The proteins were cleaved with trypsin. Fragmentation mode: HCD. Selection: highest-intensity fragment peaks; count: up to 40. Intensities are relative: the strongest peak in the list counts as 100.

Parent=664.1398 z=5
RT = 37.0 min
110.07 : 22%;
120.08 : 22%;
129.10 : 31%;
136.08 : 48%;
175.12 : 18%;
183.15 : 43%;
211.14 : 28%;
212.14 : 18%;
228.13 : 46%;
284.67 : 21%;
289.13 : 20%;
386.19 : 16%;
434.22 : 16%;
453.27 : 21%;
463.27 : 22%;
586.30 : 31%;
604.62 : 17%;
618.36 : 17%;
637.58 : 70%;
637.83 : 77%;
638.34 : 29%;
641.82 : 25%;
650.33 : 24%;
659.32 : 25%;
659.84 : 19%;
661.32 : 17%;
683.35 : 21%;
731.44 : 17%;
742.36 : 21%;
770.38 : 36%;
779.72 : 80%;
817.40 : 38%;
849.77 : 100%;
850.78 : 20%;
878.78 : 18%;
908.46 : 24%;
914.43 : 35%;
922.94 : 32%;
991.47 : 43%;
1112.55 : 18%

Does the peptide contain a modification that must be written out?
Yes, it bears carbamidomethylation on C1.

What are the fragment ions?
m/z 849.77: y22³⁺
m/z 779.72: y20³⁺
m/z 183.15: int PL-CO
m/z 991.47: y17²⁺
m/z 770.38: b7
m/z 914.43: y16-NH3²⁺
m/z 922.94: y16²⁺
m/z 586.30: y10²⁺
m/z 211.14: int PL
m/z 641.82: y11-NH3²⁺
m/z 650.33: y11²⁺
m/z 463.27: y8²⁺
m/z 110.07: immonium H
m/z 683.35: b6
m/z 453.27: int PILE
m/z 289.13: b2
m/z 1112.55: y19²⁺
m/z 175.12: y1
m/z 878.78: y23³⁺
m/z 731.44: y6
m/z 618.36: y5
m/z 661.32: y17³⁺
m/z 434.22: b8²⁺
m/z 386.19: b3

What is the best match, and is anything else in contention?
C(+57.02)KPPLSSPILELHSEDTLQMDGHILDSKR - 0.99

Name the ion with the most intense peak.
For m/z 849.77, the assignment is y22³⁺: the last 22 residues (PILELHSEDTLQMDGHILDSKR), charge 3+.

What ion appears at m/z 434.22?
The ion b8²⁺ gives the peak at m/z 434.22; it corresponds to the first 8 residues (CKPPLSSP), charge 2+.